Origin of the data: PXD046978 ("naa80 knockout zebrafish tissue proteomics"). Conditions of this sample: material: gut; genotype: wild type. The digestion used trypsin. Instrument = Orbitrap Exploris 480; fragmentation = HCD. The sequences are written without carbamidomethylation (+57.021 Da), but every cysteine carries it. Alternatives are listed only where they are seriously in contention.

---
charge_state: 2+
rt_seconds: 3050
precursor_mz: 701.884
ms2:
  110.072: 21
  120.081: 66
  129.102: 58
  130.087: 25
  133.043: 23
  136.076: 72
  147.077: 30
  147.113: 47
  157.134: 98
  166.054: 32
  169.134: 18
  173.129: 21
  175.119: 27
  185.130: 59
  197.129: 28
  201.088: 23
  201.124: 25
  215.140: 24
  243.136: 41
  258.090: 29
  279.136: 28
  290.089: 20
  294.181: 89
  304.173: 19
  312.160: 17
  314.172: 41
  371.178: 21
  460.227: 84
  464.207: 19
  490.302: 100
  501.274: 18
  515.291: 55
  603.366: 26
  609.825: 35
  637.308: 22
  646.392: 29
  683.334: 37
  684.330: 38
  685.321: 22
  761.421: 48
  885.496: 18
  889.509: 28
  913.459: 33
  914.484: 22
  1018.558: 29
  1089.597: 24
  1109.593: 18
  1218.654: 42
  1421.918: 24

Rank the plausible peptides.
AIEAEKDGVPVFK [confident]

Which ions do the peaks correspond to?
[(120.081, "imm(F)"), (129.102, "y1-H2O"), (130.087, "y1-NH3"), (147.113, "y1"), (157.134, "a2"), (169.134, "int. VP-CO"), (185.130, "b2"), (197.129, "int. VP"), (201.088, "int. EA"), (215.140, "int. IE-CO"), (243.136, "int. IE"), (294.181, "y2"), (314.172, "b3"), (490.302, "y4"), (501.274, "y9-NH3^2"), (609.825, "y11^2"), (646.392, "y6"), (761.421, "y7"), (889.509, "y8"), (913.459, "b9"), (1018.558, "y9"), (1089.597, "y10"), (1109.593, "b11"), (1218.654, "y11")]